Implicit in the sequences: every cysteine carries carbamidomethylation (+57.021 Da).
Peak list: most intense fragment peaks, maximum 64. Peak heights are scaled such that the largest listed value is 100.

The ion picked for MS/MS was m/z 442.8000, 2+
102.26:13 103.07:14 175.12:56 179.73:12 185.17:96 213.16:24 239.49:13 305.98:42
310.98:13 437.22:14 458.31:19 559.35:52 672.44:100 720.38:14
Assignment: VLLTVLAR
Match confidence: 0.99
Mods: none
Formula: C41H77N11O10
Monoisotopic mass: 883.5855 Da
Error: -0.0 ppm
Share of listed intensity explained: 72%
Backbone bonds with an ion: 4 of 7
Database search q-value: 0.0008
Protein match: Na(+)/H(+) exchange regulatory cofactor NHE-RF4 (NHERF4, Q86UT5)
Organism: Homo sapiens
Neutral mass: 883.585 Da
Order not shown by the fragments: V1-L2, V5-A7
Assignments:
102.26:13[?] 103.07:14[?] 175.12:56[y1] 179.73:12[?] 185.17:96[a2] 213.16:24[b2] 239.49:13[?] 305.98:42[?]
310.98:13[?] 437.22:14[?] 458.31:19[y4] 559.35:52[y5] 672.44:100[y6] 720.38:14[?]

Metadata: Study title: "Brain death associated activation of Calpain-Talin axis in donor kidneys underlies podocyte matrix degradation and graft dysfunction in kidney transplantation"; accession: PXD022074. Species of origin: Homo sapiens. The proteins underwent trypsin digestion. The instrument used was Q Exactive HF.